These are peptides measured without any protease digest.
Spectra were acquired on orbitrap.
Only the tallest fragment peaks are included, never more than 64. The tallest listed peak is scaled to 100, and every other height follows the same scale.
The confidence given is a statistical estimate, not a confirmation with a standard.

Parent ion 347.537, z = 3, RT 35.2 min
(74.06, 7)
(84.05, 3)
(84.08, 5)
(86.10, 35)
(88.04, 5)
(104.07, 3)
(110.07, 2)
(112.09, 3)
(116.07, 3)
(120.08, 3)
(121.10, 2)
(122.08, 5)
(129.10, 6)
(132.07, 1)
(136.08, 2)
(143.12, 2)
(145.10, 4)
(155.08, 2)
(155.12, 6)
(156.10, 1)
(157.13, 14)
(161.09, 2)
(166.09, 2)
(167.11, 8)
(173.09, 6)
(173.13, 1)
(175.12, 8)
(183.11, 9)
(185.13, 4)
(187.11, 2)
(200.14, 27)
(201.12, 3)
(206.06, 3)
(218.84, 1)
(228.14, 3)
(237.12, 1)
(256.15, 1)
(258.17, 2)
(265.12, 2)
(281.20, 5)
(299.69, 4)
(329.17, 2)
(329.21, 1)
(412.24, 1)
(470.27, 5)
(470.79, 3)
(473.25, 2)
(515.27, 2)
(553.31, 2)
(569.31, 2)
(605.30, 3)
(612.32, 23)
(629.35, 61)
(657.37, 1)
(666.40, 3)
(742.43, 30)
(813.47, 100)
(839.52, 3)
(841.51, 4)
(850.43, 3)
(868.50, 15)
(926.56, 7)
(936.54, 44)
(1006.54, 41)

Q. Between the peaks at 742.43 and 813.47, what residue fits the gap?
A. The residue matching the gap of 71.04 is alanine (A), residue mass 71.04.

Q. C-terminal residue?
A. It is arginine (R).

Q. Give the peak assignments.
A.
ion	m/z
y1	175.12
y5	629.35
y6	742.43
y7	813.47
y8	926.56
b2	228.14
y4-17	515.27
y5-17	612.32
a2	200.14
internal-IA-28	157.13
internal-IA	185.13
imm L/I	86.10
imm R-17	112.09

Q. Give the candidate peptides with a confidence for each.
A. NIALPNRSR
Certainty: 95%

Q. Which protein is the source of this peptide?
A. Mediator of RNA polymerase II transcription subunit 13-like (MED13L, Q71F56), residues 1857 to 1865.